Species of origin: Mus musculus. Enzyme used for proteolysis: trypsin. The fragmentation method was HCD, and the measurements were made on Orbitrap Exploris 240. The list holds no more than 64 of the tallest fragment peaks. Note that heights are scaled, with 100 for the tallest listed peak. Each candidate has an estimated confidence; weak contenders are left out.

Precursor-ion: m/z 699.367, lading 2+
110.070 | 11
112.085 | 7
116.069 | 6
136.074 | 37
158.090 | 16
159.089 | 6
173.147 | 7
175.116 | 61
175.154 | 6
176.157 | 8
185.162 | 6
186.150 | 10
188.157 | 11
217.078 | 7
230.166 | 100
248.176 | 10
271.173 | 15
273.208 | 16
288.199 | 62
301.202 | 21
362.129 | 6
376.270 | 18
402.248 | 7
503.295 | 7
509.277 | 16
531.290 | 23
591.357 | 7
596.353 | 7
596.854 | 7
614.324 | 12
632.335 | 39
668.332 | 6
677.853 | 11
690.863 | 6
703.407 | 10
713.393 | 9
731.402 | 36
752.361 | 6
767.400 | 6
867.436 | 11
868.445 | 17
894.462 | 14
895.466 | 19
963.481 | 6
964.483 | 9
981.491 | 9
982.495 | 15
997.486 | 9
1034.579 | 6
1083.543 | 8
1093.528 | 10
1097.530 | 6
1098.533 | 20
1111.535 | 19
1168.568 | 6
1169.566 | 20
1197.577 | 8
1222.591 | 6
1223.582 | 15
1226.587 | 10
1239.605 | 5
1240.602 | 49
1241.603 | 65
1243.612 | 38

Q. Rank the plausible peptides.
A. [TMT6plex]-ATETVYSEIR, 99%

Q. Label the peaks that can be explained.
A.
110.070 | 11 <n/a>
112.085 | 7 <immonium R-NH3>
116.069 | 6 <n/a>
136.074 | 37 <immonium Y>
158.090 | 16 <y1-NH3>
159.089 | 6 <n/a>
173.147 | 7 <n/a>
175.116 | 61 <y1>
175.154 | 6 <n/a>
176.157 | 8 <n/a>
185.162 | 6 <n/a>
186.150 | 10 <n/a>
188.157 | 11 <n/a>
217.078 | 7 <n/a>
230.166 | 100 <cleaved tag>
248.176 | 10 <n/a>
271.173 | 15 <y2-NH3>
273.208 | 16 <a1>
288.199 | 62 <y2>
301.202 | 21 <b1>
362.129 | 6 <n/a>
376.270 | 18 <n/a>
402.248 | 7 <b2>
503.295 | 7 <a3>
509.277 | 16 <n/a>
531.290 | 23 <b3>
591.357 | 7 <n/a>
596.353 | 7 <n/a>
596.854 | 7 <n/a>
614.324 | 12 <b4-H2O>
632.335 | 39 <b4>
668.332 | 6 <n/a>
677.853 | 11 <n/a>
690.863 | 6 <n/a>
703.407 | 10 <a5>
713.393 | 9 <b5-H2O>
731.402 | 36 <b5>
752.361 | 6 <n/a>
767.400 | 6 <n/a>
867.436 | 11 <y7>
868.445 | 17 <n/a>
894.462 | 14 <b6>
895.466 | 19 <n/a>
963.481 | 6 <b7-H2O>
964.483 | 9 <n/a>
981.491 | 9 <b7>
982.495 | 15 <n/a>
997.486 | 9 <n/a>
1034.579 | 6 <n/a>
1083.543 | 8 <n/a>
1093.528 | 10 <n/a>
1097.530 | 6 <y9>
1098.533 | 20 <n/a>
1111.535 | 19 <n/a>
1168.568 | 6 <n/a>
1169.566 | 20 <n/a>
1197.577 | 8 <n/a>
1222.591 | 6 <n/a>
1223.582 | 15 <n/a>
1226.587 | 10 <n/a>
1239.605 | 5 <n/a>
1240.602 | 49 <n/a>
1241.603 | 65 <n/a>
1243.612 | 38 <n/a>

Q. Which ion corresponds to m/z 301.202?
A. m/z 301.202: b1, the first residue (A), charge 1+.

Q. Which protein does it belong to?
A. Platelet endothelial cell adhesion molecule (Pecam1, Q08481), residues 697 to 706.